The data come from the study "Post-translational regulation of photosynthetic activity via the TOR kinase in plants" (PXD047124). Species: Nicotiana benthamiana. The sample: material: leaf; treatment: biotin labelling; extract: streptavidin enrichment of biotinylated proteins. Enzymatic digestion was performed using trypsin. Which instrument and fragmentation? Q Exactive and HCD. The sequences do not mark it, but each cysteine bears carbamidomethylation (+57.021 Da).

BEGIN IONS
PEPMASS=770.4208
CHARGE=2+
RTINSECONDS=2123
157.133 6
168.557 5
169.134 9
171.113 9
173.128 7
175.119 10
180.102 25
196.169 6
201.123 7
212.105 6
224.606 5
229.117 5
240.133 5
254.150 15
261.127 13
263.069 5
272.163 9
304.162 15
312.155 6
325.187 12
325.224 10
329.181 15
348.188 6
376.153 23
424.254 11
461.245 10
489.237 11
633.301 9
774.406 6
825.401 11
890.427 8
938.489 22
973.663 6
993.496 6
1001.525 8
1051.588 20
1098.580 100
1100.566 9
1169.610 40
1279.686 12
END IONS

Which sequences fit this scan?
IGTVAPNLLELDER
Confidence: confident, 99%
Close rivals: none found

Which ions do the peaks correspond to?
1098.580: y9
1169.610: y10
304.162: y2
329.181: internal GTVA
254.150: b3-H2O
325.187: internal PNL
424.254: b5-H2O
175.119: y1
272.163: b3
171.113: b2
1001.525: y8
173.128: internal TV-CO
201.123: internal TV
212.105: internal PN
774.406: y6
229.117: internal LD

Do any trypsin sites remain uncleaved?
The peptide contains none.